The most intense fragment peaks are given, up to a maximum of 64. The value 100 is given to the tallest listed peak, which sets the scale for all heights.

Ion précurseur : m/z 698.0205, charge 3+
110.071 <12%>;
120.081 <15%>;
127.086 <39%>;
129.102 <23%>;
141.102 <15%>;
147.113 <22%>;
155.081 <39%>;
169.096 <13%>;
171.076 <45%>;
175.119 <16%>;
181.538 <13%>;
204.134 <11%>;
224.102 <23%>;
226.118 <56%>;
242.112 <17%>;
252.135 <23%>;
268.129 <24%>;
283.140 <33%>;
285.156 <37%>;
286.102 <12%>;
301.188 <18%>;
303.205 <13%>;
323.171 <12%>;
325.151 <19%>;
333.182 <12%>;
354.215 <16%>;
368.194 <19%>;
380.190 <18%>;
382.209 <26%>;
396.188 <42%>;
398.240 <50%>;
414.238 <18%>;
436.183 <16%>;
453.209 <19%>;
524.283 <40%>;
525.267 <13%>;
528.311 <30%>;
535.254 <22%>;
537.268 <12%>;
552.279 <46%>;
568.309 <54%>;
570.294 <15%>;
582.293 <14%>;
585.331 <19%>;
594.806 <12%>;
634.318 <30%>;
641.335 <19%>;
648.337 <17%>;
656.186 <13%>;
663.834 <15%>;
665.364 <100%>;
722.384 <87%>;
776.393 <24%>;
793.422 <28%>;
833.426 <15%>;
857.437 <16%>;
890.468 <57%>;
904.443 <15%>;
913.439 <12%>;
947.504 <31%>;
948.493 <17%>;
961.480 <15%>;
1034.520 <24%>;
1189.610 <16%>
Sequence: AGPP(+15.99)GPP(+15.99)GLQGPSGPAGPP(+15.99)GPPGK (prob. 60%); else something else (prob. 40%)
Measured neutral mass: 2091.040 Da
Ion assignments:
- 147.11: y1
- 204.13: y2
- 301.19: y3
- 398.24: y4
- 568.31: y6
- 665.36: y7
- 333.18: y7++
- 722.38: y8
- 793.42: y9
- 890.47: y10
- 947.50: y11
- 1034.52: y12
- 594.81: y14++
- 226.12: b3
- 396.19: b5
- 776.39: b9
- 904.44: b10
- 961.48: b11
- 129.10: y1-H2O
- 648.34: y7-NH3
- 368.19: a5
- 127.09: int GP-CO
- 141.10: int PA-CO
- 155.08: int GP
- 169.10: int PA
- 171.08: int P(+15.99)G
- 224.10: int GPS-H2O
- 242.11: int GPS
- 252.14: int GPP
- 268.13: int GPP(+15.99)
- 283.14: int QGP
- 323.17: int PAGP
- 325.15: int GPP(+15.99)G
- 535.25: int PP(+15.99)GPP(+15.99)G

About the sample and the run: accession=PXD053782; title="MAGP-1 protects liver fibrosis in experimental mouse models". This one is from Mus musculus. The sample: material: liver extracellular matrix scaffold; genotype: wild type (Mfap2+/+ littermate); treatment: carbon tetrachloride (CCl4) injection; time: 8 weeks of CCl4; extract: decellularized insoluble matrix, in-solution digest. The protease here was trypsin. The spectra come from LTQ Orbitrap Elite, and fragmentation was by HCD.